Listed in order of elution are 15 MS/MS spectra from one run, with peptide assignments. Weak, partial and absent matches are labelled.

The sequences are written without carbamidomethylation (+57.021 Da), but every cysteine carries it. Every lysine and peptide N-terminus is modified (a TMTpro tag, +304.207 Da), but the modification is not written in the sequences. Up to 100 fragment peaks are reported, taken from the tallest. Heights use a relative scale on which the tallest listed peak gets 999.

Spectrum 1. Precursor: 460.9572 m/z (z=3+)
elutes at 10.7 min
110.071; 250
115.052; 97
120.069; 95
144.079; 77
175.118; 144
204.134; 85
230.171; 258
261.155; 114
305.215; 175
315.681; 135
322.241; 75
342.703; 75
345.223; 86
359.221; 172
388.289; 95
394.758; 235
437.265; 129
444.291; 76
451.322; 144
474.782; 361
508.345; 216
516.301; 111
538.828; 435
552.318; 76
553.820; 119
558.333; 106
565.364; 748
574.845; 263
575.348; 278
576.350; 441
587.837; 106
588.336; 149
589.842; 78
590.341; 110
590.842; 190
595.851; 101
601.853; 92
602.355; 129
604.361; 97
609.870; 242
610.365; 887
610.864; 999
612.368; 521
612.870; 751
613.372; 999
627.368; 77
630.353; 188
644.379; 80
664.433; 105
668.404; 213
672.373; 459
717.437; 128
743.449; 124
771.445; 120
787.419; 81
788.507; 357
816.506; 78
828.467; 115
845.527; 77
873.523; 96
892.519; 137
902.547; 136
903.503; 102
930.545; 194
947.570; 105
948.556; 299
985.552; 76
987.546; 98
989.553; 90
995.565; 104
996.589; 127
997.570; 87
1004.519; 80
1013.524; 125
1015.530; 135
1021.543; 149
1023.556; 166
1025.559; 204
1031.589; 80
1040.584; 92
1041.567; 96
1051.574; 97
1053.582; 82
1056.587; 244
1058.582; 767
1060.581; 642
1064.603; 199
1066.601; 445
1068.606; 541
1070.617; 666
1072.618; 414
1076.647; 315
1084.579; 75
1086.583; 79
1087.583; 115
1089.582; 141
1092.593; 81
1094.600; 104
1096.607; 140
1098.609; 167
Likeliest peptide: unidentified
Observed mass: 1379.850 Da

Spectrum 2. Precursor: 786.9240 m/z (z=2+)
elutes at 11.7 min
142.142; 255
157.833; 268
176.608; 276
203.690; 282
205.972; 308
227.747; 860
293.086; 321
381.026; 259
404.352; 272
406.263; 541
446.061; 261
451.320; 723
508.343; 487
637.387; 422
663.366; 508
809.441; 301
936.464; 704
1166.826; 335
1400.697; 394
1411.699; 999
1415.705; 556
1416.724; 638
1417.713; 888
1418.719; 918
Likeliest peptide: no reliable match
Observed mass: 1571.833 Da

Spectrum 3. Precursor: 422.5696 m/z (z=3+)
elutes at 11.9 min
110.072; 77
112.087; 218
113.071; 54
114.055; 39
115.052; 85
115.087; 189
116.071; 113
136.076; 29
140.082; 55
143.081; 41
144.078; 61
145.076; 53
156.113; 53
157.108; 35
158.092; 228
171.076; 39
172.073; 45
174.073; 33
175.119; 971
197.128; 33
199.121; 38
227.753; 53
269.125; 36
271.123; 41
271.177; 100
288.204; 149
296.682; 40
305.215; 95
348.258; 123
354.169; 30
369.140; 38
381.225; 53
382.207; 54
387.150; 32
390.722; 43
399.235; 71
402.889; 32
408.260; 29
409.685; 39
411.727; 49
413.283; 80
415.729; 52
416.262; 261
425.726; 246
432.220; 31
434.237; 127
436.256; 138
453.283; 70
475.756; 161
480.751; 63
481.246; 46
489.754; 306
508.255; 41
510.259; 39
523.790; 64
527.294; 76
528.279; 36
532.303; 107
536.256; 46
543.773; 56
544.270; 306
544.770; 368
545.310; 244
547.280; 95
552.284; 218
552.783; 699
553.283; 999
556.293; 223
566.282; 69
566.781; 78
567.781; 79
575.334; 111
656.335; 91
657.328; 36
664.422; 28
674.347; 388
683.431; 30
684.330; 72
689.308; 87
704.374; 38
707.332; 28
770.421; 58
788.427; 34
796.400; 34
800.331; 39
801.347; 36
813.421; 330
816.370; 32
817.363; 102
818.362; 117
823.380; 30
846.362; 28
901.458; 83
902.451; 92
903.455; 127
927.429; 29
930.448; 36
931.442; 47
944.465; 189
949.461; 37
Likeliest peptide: MREEQIR
Confidence: probable, 85%
Could also be: MREEQLR - unlikely, 10%
Molecular formula: C46[13C]7H93N15[15N]2O16S
Error: -1.0 ppm
Explained intensity: 39%
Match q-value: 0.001
Observed mass: 1264.687 Da
Labelled peaks, assuming the first: y1 (175.119), y2 (288.204), y3 (416.262), y4 (545.310), y5 (674.347), y6++ (415.729), b1 (436.256), b2++ (296.682), b4++ (425.726), b5++ (489.754), y1-H2O (157.108), y1-NH3 (158.092), y2-NH3 (271.177), y3-NH3 (399.235), y4-H2O (527.294), y4-NH3 (528.279), y5-H2O (656.335), y5-NH3 (657.328), y6-NH3 (813.421), b2-NH3 (575.334), b3-NH3 (704.374), b5-H2O++ (480.751), b5-NH3++ (481.246), a1 (408.260), int(EEQ-H2O) (369.140), int(EEQ) (387.150), Imm-R-NH3 (112.087), tag ion (305.215)

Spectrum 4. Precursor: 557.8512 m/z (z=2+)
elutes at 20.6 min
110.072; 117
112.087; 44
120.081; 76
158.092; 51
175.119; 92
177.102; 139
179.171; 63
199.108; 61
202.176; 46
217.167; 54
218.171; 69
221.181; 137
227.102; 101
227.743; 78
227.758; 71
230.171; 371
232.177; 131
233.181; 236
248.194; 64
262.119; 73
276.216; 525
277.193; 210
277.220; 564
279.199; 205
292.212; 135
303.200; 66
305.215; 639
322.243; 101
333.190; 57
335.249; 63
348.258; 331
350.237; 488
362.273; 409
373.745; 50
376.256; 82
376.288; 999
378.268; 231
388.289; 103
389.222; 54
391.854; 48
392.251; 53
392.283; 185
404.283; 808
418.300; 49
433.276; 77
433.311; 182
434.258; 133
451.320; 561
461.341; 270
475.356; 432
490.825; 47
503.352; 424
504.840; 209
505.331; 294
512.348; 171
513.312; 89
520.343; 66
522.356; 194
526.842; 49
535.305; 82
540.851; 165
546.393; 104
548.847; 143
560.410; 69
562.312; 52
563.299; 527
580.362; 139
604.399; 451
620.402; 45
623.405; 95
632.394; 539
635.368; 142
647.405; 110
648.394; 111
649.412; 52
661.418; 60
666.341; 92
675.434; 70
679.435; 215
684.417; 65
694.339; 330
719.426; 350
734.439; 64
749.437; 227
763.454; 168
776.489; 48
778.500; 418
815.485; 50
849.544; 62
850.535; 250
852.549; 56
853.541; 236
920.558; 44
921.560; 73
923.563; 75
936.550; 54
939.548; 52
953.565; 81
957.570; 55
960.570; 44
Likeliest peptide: unidentified
Observed mass: 1113.688 Da

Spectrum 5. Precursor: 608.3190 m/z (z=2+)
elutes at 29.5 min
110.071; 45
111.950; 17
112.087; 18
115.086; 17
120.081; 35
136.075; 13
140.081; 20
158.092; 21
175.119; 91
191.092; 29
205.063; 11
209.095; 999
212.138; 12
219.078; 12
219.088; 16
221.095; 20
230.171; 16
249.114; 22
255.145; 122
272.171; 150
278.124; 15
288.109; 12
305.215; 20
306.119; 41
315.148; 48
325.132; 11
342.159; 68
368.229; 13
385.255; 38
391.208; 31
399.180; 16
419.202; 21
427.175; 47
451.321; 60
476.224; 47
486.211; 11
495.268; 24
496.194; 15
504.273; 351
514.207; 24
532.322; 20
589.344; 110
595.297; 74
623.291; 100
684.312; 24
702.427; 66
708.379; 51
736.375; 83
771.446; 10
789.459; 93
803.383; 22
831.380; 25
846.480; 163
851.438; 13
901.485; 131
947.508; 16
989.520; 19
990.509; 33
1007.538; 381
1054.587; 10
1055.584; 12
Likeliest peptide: unidentified
Observed mass: 1214.623 Da

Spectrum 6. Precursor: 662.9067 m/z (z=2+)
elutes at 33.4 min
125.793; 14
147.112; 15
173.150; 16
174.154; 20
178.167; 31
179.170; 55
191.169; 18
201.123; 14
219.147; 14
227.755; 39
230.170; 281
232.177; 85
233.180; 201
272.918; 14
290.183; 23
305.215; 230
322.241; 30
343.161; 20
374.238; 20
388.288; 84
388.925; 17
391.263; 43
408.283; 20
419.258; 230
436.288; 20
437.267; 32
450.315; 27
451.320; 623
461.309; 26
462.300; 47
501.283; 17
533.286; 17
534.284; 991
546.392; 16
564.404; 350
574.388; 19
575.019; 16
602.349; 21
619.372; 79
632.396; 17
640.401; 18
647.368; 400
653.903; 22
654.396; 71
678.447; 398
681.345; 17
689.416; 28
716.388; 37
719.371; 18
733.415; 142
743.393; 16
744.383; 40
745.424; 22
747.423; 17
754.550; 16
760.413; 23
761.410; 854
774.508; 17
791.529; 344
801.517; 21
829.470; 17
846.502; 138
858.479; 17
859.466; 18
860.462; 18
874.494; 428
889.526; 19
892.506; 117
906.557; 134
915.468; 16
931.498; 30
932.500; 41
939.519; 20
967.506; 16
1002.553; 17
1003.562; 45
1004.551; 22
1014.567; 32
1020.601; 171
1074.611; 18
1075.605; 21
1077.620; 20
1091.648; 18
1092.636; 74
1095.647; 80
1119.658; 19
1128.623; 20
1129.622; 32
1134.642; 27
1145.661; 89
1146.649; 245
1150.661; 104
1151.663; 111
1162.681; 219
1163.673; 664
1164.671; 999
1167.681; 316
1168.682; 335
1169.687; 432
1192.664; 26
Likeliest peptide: unassigned
Observed mass: 1323.799 Da

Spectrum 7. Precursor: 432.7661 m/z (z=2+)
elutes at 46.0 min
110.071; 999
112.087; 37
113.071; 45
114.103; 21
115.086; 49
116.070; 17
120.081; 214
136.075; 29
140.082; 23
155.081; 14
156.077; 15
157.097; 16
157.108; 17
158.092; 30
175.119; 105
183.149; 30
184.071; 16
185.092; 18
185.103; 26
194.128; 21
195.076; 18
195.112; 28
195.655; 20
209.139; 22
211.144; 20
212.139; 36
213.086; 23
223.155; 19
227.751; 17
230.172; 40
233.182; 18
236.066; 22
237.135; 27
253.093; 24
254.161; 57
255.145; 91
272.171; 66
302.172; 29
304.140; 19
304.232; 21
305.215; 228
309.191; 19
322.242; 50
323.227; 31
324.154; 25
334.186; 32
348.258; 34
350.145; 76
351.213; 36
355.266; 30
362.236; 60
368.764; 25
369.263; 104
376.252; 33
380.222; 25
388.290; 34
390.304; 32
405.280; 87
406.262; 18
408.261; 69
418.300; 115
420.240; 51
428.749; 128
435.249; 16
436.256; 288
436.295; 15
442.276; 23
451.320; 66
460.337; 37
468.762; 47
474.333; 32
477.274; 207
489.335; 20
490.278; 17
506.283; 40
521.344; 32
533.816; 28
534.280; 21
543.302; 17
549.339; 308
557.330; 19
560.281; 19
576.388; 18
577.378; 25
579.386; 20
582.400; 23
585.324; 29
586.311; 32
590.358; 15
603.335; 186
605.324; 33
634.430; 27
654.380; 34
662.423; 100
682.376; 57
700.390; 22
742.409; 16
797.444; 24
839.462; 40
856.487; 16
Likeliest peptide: none found
Observed mass: 863.518 Da

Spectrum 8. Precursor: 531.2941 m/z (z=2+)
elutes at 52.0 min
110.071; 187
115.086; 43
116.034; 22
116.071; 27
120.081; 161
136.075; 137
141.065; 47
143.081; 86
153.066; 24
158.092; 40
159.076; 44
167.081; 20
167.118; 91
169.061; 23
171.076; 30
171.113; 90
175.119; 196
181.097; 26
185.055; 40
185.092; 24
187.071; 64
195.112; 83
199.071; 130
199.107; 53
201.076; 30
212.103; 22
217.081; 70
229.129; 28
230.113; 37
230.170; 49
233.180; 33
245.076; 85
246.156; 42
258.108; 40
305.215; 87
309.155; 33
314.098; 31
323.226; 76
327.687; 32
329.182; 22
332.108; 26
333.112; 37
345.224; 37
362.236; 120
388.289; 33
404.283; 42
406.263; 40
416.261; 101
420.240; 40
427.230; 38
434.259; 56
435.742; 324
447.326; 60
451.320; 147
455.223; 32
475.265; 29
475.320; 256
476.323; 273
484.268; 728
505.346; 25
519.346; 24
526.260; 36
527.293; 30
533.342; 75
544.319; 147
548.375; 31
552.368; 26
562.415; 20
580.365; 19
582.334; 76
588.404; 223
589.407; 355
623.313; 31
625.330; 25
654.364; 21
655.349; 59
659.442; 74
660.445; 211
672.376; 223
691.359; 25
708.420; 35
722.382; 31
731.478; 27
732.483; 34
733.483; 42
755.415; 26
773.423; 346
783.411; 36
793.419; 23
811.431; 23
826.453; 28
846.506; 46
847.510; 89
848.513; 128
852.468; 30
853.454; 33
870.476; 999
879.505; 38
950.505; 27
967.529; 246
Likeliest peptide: unknown
Observed mass: 1060.574 Da

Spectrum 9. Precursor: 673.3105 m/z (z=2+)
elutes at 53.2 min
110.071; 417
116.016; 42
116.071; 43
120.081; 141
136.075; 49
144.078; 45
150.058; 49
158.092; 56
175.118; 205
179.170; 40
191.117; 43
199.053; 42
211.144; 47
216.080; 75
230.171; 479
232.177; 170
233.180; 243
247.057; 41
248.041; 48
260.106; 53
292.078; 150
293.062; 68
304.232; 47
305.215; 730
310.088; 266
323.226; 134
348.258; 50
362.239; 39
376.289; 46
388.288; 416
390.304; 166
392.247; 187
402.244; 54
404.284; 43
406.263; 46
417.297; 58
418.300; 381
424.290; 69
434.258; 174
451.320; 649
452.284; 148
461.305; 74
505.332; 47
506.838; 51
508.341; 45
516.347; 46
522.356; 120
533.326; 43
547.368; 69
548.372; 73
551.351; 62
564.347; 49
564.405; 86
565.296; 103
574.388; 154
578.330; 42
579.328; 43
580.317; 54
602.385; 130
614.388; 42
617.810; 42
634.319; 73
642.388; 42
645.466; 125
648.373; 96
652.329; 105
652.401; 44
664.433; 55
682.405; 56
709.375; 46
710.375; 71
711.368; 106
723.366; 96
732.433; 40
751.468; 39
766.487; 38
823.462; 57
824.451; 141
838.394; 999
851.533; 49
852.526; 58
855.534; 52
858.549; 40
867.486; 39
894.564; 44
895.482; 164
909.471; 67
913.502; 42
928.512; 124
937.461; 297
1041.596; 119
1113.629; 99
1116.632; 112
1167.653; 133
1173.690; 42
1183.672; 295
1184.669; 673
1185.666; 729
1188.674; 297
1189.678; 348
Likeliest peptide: no confident match
Observed mass: 1344.606 Da

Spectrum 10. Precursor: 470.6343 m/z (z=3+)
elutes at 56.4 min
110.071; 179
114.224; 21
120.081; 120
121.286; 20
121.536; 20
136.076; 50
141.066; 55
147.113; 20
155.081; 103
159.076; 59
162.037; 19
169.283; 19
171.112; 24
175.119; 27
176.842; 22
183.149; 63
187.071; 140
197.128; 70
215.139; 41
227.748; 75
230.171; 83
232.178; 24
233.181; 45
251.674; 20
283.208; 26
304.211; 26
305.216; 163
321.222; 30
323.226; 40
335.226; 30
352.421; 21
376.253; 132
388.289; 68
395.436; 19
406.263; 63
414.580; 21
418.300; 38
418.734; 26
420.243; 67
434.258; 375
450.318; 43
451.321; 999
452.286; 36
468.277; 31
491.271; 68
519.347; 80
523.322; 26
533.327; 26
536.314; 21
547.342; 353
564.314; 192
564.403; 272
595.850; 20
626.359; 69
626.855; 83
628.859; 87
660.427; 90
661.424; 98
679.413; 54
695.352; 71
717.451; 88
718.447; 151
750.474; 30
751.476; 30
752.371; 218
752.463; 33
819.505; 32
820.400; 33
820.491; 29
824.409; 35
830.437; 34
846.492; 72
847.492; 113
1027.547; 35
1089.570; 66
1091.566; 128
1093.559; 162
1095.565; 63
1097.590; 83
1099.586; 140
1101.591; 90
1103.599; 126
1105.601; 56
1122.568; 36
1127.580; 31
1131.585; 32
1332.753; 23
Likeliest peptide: EILGEIK
Confidence: likely, 75%
Could also be: ELLGEIK - unlikely, 10%
Observed mass: 1408.881 Da
Labelled peaks, assuming the first: y1 (451.321), y2 (564.403), y4 (750.474), b1 (434.258), b2 (547.342), b3 (660.427), b4 (717.451), b5 (846.492), a1 (406.263), a2 (519.347), tag ion (305.216)

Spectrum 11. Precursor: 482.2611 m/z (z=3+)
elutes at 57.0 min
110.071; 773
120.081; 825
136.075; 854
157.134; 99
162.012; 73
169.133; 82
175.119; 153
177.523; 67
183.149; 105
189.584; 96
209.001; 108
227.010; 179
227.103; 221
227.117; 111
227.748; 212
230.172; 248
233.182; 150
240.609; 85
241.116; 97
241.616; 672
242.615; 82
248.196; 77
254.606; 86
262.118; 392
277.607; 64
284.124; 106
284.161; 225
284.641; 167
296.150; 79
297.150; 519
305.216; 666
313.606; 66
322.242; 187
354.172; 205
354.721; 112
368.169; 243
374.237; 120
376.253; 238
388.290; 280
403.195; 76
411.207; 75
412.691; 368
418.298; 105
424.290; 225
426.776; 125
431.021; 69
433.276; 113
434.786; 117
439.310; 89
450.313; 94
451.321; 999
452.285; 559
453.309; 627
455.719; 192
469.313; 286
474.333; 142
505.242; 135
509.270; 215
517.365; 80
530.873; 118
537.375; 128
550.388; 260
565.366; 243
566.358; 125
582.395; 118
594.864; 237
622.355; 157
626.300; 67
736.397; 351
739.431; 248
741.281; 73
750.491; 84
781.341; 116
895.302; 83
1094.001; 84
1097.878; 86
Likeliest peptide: no peptide assigned
Observed mass: 1443.761 Da

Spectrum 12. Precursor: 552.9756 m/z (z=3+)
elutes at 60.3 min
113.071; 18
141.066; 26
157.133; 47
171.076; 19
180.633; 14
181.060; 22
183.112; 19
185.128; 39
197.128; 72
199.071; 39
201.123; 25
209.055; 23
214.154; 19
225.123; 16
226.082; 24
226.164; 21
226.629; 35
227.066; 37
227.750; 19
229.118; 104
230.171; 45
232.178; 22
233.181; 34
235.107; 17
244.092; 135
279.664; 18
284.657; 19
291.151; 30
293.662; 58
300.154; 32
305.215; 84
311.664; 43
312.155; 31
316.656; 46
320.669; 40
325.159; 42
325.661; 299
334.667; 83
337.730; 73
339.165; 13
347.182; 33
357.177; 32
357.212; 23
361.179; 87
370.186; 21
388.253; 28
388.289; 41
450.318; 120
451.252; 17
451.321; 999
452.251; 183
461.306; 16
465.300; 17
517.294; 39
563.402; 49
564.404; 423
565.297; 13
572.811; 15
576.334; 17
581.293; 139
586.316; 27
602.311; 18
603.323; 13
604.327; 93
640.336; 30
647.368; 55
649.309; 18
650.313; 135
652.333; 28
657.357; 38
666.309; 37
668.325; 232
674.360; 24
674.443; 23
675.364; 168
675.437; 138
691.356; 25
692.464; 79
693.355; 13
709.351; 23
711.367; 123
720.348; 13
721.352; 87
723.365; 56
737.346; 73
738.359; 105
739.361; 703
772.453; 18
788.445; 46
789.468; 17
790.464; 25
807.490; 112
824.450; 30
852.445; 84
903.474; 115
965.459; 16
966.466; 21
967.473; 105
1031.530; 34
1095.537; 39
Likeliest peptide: M[+15.9949]TADGAPELK
Confidence: possible, 40%
Observed mass: 1655.905 Da
Labelled peaks: y1 (451.321), y1++ (226.164), y2 (564.404), y7++ (517.294), b1 (452.251), b4 (739.361), y3-H2O (675.437), b4-CH4SO (675.364), b4-H2O (721.352), a4 (711.367), int(ADG) (244.092), tag ion (305.215)
Apparently also in the isolation window: M[+15.9949]ESALDQLK (3+), giving b2 (581.293), b3 (668.325), y3 (692.464), y4 (807.490), b5 (852.445), b6 (967.473), b7 (1095.537)

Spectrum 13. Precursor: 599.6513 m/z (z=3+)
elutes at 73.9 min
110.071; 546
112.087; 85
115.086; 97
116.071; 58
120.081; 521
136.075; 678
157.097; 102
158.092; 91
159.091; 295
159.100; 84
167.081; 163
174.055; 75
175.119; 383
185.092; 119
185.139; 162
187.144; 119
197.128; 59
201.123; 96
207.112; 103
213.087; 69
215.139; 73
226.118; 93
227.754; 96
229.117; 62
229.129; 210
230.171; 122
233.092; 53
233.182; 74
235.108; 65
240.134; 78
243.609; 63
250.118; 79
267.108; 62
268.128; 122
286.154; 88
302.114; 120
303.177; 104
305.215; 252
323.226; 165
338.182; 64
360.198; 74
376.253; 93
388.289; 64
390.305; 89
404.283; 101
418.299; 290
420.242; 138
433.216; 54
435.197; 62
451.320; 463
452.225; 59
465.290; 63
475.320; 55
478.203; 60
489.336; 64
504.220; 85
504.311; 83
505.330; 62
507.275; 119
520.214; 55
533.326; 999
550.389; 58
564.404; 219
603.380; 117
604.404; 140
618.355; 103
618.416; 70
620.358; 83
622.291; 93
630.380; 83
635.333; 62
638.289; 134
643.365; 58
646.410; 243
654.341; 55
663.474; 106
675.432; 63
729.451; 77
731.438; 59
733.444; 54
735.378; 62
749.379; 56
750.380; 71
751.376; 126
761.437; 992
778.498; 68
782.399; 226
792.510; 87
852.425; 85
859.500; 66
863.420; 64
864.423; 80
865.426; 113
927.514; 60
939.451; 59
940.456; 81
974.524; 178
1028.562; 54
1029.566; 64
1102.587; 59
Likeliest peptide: none found
Observed mass: 1795.932 Da

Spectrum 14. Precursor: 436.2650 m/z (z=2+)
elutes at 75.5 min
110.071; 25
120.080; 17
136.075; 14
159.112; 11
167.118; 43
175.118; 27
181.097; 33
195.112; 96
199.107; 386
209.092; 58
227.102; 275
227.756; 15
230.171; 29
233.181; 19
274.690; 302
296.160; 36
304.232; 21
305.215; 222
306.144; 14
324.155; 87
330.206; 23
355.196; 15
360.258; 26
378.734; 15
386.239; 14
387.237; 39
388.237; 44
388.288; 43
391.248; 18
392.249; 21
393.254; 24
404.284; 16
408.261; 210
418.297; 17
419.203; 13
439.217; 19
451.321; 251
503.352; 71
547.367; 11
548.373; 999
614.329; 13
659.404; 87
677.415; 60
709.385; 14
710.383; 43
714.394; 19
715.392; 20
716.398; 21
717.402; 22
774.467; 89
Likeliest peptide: unassigned
Observed mass: 870.515 Da

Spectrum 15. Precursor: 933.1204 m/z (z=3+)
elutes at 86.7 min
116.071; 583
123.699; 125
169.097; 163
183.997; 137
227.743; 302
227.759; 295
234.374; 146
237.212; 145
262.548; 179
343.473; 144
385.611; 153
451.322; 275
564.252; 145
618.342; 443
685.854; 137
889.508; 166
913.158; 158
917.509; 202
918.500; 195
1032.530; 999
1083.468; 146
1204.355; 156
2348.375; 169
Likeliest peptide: unknown
Observed mass: 2796.339 Da

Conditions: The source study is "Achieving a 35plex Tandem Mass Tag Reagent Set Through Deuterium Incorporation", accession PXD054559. In terms of species, the sample is from Homo sapiens. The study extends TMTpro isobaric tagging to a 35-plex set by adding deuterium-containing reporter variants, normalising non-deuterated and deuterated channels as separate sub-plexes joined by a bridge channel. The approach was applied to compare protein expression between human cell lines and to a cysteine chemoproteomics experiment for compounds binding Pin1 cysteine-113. Sample details: material: cells. The protein sample was treated with trypsin for digestion. Precursors were fragmented using HCD.